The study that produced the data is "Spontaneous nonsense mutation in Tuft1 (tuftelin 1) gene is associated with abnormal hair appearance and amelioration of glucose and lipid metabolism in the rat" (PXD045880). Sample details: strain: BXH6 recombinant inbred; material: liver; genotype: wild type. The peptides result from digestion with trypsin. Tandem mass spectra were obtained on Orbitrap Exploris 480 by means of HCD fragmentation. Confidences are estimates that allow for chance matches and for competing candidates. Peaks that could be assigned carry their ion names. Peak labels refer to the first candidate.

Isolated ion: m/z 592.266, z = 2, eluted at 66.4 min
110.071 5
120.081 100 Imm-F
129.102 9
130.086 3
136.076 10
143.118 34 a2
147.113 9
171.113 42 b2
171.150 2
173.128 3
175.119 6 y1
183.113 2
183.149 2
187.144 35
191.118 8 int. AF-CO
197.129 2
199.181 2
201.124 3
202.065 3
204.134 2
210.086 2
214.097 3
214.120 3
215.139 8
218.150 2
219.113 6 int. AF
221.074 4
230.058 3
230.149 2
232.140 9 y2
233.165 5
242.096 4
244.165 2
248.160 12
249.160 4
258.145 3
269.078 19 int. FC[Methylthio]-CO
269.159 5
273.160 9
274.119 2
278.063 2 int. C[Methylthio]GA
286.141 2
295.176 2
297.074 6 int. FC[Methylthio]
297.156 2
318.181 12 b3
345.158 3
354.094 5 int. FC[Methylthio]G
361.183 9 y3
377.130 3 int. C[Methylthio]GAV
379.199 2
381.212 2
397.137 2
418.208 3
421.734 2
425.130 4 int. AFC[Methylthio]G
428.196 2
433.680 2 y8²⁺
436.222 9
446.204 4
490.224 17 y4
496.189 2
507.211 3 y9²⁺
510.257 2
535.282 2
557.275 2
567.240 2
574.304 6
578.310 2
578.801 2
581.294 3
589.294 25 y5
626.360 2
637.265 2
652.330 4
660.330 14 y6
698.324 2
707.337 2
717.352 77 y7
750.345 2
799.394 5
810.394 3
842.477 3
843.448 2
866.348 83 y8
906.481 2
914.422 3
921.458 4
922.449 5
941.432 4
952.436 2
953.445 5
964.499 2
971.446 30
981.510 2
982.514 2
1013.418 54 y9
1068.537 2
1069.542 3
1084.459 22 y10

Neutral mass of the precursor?
1182.517 Da [(m/z − 1.00728) × 2].

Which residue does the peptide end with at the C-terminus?
It is arginine (R).

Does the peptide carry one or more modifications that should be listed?
Yes. On the peptide: methylthio (MMTS) blocking on C4.

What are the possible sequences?
* VAFC[Methylthio]GAVEEGR (almost certain)

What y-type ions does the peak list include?
y1, y2, y3, y4, y5, y6, y7, y8, y9 and y10.

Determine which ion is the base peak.
The annotation at m/z 120.081 is Imm-F, which stands for the immonium ion of phenylalanine.

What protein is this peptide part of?
Aldehyde dehydrogenase family 16 member A1 (Aldh16a1, Q3T1L0), residues 246 to 256.